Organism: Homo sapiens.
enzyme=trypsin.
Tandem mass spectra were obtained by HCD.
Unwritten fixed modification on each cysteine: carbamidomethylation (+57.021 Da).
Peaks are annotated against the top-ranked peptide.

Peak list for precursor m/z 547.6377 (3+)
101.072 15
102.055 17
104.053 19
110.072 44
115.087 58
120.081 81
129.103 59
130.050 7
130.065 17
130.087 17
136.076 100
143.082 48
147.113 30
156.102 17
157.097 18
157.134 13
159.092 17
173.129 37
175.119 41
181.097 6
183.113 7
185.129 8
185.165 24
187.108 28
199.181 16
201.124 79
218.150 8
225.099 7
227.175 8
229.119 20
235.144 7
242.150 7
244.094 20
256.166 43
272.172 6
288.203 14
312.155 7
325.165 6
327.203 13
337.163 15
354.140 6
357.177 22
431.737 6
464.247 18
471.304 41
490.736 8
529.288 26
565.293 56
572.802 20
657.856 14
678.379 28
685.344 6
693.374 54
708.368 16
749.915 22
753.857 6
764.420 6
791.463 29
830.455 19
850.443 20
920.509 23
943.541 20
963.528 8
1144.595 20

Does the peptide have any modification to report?
Yes. The peptide carries the following: carbamylation on the N-terminus.

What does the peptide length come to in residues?
Number of residues: 15.

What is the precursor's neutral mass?
Taking the proton mass 1.00728 off the m/z and then multiplying by 3 gives 1639.891 Da.

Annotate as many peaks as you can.
a1 at 115.087, y5 at 565.293, y13²⁺ at 693.374, b1 at 143.082, imm H at 110.072, b2 at 256.166, y1 at 175.119, y7 at 791.463, y6 at 678.379, y9²⁺ at 529.288, y8 at 920.509, y14²⁺ at 749.915, y10²⁺ at 572.802, y10 at 1144.595, b8 at 850.443, y4 at 464.247, imm E at 102.055, y12²⁺ at 657.856, b3 at 327.203, b9 at 963.528, internal AAV at 242.150, internal SHE at 354.140

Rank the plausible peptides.
  [+43.0058]-VIAAVSHELITSTTR - almost certain

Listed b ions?
b1, b2, b3, b8 and b9.

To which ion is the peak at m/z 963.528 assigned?
The ion b9 accounts for m/z 963.528: the first 9 residues (VIAAVSHEL), charge 1+.

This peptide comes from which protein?
Huntingtin (HTT, P42858), residues 1005 to 1019.

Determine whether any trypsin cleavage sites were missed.
It has none.